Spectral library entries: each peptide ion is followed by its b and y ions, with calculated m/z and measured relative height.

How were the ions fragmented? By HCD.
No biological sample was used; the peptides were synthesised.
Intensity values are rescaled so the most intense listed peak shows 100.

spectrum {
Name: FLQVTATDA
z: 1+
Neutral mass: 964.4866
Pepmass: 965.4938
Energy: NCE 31
205.082;3 [y2]|261.160;40 [b2]|306.130;9 [y3]|389.218;100 [b3]|478.214;3 [y5]|488.287;10 [b4]|589.334;6 [b5]|660.372;3 [b6]|761.419;2 [b7]
}

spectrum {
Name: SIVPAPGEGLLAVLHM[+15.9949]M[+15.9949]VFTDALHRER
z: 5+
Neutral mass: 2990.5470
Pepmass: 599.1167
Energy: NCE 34
175.119;25 [y1]|201.123;100 [b2]|300.192;19 [b3]|391.225;41 [y6²⁺]|468.282;5 [b5]|499.262;6 [y8²⁺]|558.933;27 [y13³⁺]|572.797;8 [y9²⁺]|596.628;16 [y14³⁺]|622.331;18 [y10²⁺]
629.650;15 [y15³⁺]|653.329;39 [y16³⁺]|691.024;22 [y17³⁺]|695.848;7 [y11²⁺]|747.726;11 [y19³⁺]|769.366;11 [y12²⁺]|781.443;11 [y6]|808.420;17 [b9]|809.747;7 [y21³⁺]|837.896;13 [y13²⁺]
842.098;8 [y22³⁺]|979.490;10 [y16²⁺]
}

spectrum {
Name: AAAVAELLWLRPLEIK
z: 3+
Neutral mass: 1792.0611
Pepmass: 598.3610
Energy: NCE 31
143.081;61 [b2]|147.113;32 [y1]|214.119;57 [b3]|260.197;31 [y2]|313.187;12 [b4]|527.824;13 [y8²⁺]|584.366;28 [y9²⁺]|640.908;24 [y10²⁺]|705.429;25 [y11²⁺]|739.435;3 [b8]
740.948;100 [y12²⁺]|755.477;11 [y6]|790.482;35 [y13²⁺]|826.001;50 [y14²⁺]|861.519;4 [y15²⁺]|868.561;14 [y7]|925.514;3 [b9]|1054.641;47 [y8]|1167.725;17 [y9]
}

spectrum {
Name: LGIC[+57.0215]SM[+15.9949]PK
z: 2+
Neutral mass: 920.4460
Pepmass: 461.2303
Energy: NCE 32
147.113;13 [y1]|171.113;24 [b2]|244.166;34 [y2]|284.197;3 [b3]|319.635;7 [y5²⁺]|376.177;12 [y6²⁺]|391.201;9 [y3]|444.228;2 [b4]|478.233;28 [y4]|638.264;100 [y5]
751.348;16 [y6]|808.369;76 [y7]
}

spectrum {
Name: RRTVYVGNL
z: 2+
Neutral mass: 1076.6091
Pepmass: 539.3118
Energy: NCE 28
132.102;8 [y1]|246.145;18 [y2]|257.166;3 [b4²⁺]|303.166;14 [y3]|313.210;7 [b2]|338.698;15 [b5²⁺]|388.232;31 [b6²⁺]|402.235;12 [y4]|416.743;20 [b7²⁺]|461.261;4 [y8²⁺]
473.764;100 [b8²⁺]|513.326;5 [b4]|565.298;8 [y5]|664.366;3 [y6]|676.389;3 [b5]|765.414;3 [y7]|775.457;7 [b6]|832.479;13 [b7]|921.515;7 [y8]|946.522;5 [b8]
}

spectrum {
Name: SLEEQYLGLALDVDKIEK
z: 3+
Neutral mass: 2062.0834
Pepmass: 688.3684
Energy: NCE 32
147.113;27 [y1]|201.123;100 [b2]|276.155;12 [y2]|330.166;15 [b3]|389.239;11 [y3]|459.209;8 [b4]|480.274;7 [y8²⁺]|515.793;14 [y9²⁺]|517.334;15 [y4]|572.335;4 [y10²⁺]
600.845;44 [y11²⁺]|632.361;18 [y5]|657.387;36 [y12²⁺]|731.430;21 [y6]|738.919;27 [y13²⁺]|750.330;7 [b6]|802.948;14 [y14²⁺]|846.457;47 [y7]|867.470;25 [y15²⁺]|931.991;38 [y16²⁺]
959.541;39 [y8]|988.533;6 [y17²⁺]|1030.578;53 [y9]|1143.662;11 [y10]|1200.683;70 [y11]|1313.767;22 [y12]
}

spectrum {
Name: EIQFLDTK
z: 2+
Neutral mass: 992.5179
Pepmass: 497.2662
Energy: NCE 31
147.113;100 [y1]|243.134;17 [b2]|248.160;54 [y2]|363.187;35 [y3]|371.193;15 [b3]|476.271;41 [y4]|623.340;61 [y5]|751.398;52 [y6]
}

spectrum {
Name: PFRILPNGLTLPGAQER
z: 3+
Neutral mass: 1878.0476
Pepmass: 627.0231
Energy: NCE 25
175.119;4 [y1]|201.118;5 [b3²⁺]|329.169;36 [y6²⁺]|385.711;5 [y7²⁺]|448.261;10 [b8²⁺]|504.803;12 [b9²⁺]|555.327;31 [b10²⁺]|611.869;7 [b11²⁺]|626.836;100 [y12²⁺]|657.331;90 [y6]
770.416;12 [y7]|871.463;17 [y8]|895.515;11 [b8]|1008.599;4 [b9]|1109.647;5 [b10]|1222.731;7 [b11]
}

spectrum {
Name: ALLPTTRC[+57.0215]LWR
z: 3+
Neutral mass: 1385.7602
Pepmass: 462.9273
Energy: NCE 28
175.119;2 [y1]|185.128;15 [b2]|298.213;2 [b3]|361.198;1 [y2]|395.265;1 [b4]|446.235;1 [y6²⁺]|496.758;4 [y7²⁺]|545.285;100 [y8²⁺]|601.827;49 [y9²⁺]|606.832;1 [b10²⁺]
634.313;1 [y4]|658.369;4 [y10²⁺]
}